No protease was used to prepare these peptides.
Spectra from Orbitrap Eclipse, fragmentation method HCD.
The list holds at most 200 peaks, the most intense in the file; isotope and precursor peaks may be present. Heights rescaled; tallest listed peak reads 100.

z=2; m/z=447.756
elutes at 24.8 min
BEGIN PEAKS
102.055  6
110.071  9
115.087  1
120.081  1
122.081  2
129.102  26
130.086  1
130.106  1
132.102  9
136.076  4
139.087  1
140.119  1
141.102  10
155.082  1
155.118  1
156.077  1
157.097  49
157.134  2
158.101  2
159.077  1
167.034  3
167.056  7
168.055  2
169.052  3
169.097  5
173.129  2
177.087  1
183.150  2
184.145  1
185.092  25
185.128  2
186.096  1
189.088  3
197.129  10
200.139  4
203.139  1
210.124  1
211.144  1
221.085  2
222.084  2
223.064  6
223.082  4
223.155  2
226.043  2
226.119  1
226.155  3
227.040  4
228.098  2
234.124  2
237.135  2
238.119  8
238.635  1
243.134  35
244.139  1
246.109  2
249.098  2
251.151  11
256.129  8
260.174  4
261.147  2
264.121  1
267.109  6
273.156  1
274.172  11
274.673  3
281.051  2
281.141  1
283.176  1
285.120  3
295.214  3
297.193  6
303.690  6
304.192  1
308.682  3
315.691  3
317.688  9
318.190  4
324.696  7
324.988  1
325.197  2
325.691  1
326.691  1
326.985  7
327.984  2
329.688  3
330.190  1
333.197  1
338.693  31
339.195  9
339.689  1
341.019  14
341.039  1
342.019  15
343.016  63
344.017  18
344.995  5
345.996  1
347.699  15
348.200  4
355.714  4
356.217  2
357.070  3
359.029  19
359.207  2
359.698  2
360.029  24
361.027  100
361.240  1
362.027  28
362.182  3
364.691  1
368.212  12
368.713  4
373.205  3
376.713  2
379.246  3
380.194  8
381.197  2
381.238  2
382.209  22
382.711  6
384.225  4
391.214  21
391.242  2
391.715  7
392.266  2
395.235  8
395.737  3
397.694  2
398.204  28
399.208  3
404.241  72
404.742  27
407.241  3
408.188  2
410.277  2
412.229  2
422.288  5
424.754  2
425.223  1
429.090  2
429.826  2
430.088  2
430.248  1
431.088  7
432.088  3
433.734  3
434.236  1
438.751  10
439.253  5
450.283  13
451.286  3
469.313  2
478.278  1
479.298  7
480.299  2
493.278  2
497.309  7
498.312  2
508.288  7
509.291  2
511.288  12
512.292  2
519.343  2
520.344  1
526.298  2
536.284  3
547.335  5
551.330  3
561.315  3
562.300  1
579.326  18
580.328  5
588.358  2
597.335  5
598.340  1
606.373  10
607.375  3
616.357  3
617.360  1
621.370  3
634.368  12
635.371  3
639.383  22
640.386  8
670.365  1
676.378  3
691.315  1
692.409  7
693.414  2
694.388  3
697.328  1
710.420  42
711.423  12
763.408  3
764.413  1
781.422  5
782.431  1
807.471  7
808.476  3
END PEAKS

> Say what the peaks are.
404.241 = y7^2; 157.097 = a2; 710.420 = y6; 243.134 = y2-H2O; 398.204 = y3; 404.742 = y7^2 isotope; 185.092 = b2; 382.209 = b7^2; 639.383 = y5; 450.283 = AKLH internal; 711.423 = y6 isotope; 634.368 = b6; 511.288 = y4; 251.151 = LH internal; 606.373 = a6; 141.102 = PA-CO internal; 438.751 = precursor-H2O^2; 110.071 = imm H; 317.688 = b6^2; 132.102 = y1; 395.235 = y7-H2O^2; 256.129 = b3; 380.194 = y3-H2O; 238.119 = b3-H2O; 640.386 = y5 isotope; 497.309 = b5; 807.471 = y7; 508.288 = KLHE internal; 479.298 = b5-H2O; 692.409 = y6-H2O; 382.711 = b7^2 isotope; 267.109 = HE internal; 297.193 = PAK internal; 102.055 = imm E; 547.335 = PAKLH internal; 169.097 = PA internal; 439.253 = precursor-H2O^2 isotope; 355.714 = y6^2; 384.225 = b4; 200.139 = AK internal; 318.190 = b6^2 isotope; 373.205 = b7-H2O^2; 763.408 = b7; 676.378 = PAKLHE internal; 635.371 = b6 isotope; 399.208 = y3 isotope; 395.737 = y7-H2O^2 isotope; 621.370 = y5-H2O; 451.286 = AKLH internal isotope; 379.246 = KLH internal; 607.375 = a6 isotope; 808.476 = y7 isotope; 616.357 = b6-H2O; 308.682 = b6-H2O^2; 261.147 = y2; 158.101 = a2 isotope; 512.292 = y4 isotope; 223.155 = LH-CO internal; 480.299 = b5-H2O isotope; 498.312 = b5 isotope; 469.313 = a5; 693.414 = y6-H2O isotope; 493.278 = y4-H2O; 249.098 = HE-H2O internal; 509.291 = KLHE internal isotope; 381.197 = y3-H2O isotope; 410.277 = PAKL internal; 356.217 = y6^2 isotope; 244.139 = y2-H2O isotope; 764.413 = b7 isotope; 186.096 = b2 isotope; 617.360 = b6-H2O isotope

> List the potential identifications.
#1 SPAKLHEL [99%]